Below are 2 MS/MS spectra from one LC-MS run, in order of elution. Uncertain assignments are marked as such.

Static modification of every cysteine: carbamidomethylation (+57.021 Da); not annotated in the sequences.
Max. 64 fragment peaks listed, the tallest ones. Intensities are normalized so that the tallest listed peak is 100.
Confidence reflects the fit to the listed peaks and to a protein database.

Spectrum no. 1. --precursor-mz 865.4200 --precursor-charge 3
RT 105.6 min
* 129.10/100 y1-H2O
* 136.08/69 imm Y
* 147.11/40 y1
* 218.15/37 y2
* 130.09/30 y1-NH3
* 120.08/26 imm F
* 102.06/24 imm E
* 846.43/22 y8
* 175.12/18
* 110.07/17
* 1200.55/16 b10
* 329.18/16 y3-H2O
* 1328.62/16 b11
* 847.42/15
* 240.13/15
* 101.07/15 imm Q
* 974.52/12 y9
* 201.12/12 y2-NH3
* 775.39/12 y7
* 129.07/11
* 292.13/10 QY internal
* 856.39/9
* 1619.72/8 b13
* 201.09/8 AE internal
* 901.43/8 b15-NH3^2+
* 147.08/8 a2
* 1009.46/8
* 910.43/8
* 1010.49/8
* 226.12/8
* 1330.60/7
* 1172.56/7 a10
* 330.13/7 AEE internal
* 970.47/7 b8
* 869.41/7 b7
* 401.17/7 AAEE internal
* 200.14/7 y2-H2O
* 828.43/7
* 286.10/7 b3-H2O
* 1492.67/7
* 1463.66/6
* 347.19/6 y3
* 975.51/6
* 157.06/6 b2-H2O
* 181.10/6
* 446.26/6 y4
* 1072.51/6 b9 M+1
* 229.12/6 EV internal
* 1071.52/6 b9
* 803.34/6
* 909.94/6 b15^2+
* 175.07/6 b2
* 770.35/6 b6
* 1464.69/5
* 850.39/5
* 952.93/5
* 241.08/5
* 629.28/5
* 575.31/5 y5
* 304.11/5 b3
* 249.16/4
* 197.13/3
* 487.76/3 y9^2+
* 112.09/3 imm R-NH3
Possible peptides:
1. SSEFYRVTTEQYQKAAEEVEAK at M+1 (high, 90%)
Organism: Homo sapiens
Measured neutral mass: 2593.238 Da (M+1 peak)

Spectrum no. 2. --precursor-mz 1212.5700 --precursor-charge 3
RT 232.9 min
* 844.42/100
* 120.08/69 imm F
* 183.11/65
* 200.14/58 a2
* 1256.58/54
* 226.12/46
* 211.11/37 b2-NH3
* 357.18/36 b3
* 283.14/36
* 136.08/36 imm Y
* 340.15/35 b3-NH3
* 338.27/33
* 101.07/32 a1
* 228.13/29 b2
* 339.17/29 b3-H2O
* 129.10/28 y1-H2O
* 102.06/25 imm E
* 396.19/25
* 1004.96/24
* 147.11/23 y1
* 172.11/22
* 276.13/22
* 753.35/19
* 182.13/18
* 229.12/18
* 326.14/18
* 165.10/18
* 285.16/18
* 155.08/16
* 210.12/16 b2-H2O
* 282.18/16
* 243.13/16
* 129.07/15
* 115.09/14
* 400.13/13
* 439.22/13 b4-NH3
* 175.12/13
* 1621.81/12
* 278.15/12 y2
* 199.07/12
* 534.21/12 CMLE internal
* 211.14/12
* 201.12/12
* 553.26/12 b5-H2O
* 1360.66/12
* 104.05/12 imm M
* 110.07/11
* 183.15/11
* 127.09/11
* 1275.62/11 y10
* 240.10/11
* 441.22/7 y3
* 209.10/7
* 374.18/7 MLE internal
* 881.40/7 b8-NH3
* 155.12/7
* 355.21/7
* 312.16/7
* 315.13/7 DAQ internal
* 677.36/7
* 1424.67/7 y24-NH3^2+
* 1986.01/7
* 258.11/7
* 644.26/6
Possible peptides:
1. QVEVDAQQCMLEILDTAGTEQFTAMRDLYMK at M+1 (low, 60%)
Measured neutral mass: 3634.688 Da (M+1 peak)

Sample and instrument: Species of origin: Homo sapiens. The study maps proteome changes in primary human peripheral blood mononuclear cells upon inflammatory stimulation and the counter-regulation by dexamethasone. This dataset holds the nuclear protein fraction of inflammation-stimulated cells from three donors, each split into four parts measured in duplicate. The sample was digested using trypsin. Fragmented using HCD.